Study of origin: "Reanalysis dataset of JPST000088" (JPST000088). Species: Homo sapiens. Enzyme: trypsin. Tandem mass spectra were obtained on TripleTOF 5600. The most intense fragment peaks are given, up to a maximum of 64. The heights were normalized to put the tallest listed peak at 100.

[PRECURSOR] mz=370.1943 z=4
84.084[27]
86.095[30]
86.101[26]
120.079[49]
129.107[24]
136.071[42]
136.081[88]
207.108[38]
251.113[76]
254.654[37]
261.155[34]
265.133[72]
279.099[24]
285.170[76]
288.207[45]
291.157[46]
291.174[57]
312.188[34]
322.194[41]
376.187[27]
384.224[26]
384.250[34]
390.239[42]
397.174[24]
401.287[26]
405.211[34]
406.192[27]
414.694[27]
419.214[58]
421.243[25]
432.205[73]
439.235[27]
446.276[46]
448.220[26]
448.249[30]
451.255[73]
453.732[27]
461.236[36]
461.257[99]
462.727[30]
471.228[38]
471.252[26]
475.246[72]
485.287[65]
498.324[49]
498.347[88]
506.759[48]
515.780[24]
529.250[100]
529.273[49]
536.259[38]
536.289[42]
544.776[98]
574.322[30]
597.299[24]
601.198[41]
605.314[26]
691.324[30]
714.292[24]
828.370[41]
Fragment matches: 291.174 y3+; 390.239 y4+; 451.255 y8++; 515.780 y9++; 597.299 y10++; 285.170 b2+; 691.324 b5+; 828.370 b6+; 414.694 b6++; 471.228 b7++; 544.776 b8++; 506.759 y9-H2O++; 462.727 b7-NH3++; 536.259 b8-NH3++; 86.095 imm L/I; 120.079 imm F
Peptide call: RQYENHIFVGSK
Assignment confidence: 98%
Could also be: none
Modified residues: none
Error: +0.5 ppm
Share of listed intensity explained: 28%
Neutral mass: 1476.748 Da